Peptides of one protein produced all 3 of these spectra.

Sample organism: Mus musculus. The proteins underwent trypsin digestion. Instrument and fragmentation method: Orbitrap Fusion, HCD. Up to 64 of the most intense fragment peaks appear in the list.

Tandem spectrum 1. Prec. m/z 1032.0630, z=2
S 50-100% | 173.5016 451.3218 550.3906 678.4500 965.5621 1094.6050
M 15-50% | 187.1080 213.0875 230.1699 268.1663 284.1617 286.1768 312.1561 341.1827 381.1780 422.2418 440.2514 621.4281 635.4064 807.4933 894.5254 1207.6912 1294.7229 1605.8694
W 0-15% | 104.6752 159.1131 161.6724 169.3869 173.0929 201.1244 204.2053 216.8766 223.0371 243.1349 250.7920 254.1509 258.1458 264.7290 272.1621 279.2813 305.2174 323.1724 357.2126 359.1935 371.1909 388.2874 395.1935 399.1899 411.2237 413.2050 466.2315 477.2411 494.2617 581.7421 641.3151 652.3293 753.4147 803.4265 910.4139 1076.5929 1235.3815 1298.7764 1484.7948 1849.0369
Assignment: VSVATPDVSLEASEGAVK(+304.21)
Confidence: very strong, 99%
Other possibilities: none in contention
What each peak is:
mz,ion
159.1131,a2+
173.0929,int. AT
187.1080,b2+
201.1244,int. SL
213.0875,int. PD
243.1349,int. LE
254.1509,int. VAT-H2O
258.1458,int. SVA
268.1663,b3-H2O+
272.1621,int. VAT
286.1768,b3+
305.2174,intact tag
312.1561,int. PDV
357.2126,b4+
359.1935,int. SVAT
399.1899,int. PDVS
413.2050,int. TPDV
440.2514,b5-H2O+
451.3218,y1+
550.3906,y2+
621.4281,y3+
641.3151,int. PDVSLE
652.3293,b7-H2O+
678.4500,y4+
807.4933,y5+
894.5254,y6+
965.5621,y7+
1076.5929,y8-H2O+
1094.6050,y8+
1207.6912,y9+
1294.7229,y10+
1605.8694,y13+

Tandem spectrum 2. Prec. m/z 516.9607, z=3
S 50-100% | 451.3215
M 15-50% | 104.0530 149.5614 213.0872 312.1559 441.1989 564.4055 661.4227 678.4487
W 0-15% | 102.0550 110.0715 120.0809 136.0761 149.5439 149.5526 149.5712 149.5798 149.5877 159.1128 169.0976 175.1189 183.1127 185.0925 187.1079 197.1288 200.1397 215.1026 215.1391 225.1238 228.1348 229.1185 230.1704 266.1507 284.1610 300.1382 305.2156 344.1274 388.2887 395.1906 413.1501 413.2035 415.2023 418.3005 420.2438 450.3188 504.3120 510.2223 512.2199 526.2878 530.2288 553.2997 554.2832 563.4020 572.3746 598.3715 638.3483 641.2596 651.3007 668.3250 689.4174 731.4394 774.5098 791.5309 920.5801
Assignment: VSMPDVELNLK(+304.21)
Confidence: very strong, 99%
Other possibilities: none in contention
What each peak is:
mz,ion
102.0550,immonium E
104.0530,immonium M
159.1128,a2+
169.0976,b2-H2O+
187.1079,b2+
300.1382,b3-H2O+
305.2156,intact tag
312.1559,int. PDV
344.1274,int. MPD
415.2023,b4+
441.1989,int. PDVE
451.3215,y1+
512.2199,b5-H2O+
530.2288,b5+
554.2832,int. PDVEL
564.4055,y2+
661.4227,y3-NH3+
668.3250,int. PDVELN
678.4487,y3+
774.5098,y4-NH3+
791.5309,y4+
920.5801,y5+

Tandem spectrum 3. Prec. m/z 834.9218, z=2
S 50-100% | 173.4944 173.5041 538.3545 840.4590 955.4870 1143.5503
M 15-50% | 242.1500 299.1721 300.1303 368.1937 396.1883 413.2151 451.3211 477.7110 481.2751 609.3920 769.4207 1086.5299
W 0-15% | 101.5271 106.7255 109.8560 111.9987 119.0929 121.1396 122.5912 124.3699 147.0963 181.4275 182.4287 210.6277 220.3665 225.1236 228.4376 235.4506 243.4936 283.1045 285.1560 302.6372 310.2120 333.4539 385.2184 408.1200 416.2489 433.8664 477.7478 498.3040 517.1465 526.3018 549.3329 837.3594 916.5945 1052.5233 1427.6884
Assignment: LQGNIGMDAC(+57.02)ASK(+304.21)
Confidence: very strong, 99%
Other possibilities: none in contention
What each peak is:
mz,ion
225.1236,b2-NH3+
242.1500,b2+
285.1560,int. GNI
299.1721,b3+
300.1303,int. QGN
385.2184,a4+
396.1883,b4-NH3+
413.2151,b4+
451.3211,y1+
498.3040,a5+
526.3018,b5+
538.3545,y2+
609.3920,y3+
769.4207,y4+
840.4590,y5+
955.4870,y6+
1086.5299,y7+
1143.5503,y8+
1427.6884,y11+

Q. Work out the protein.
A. AHNAK nucleoprotein (Ahnak, E9Q616).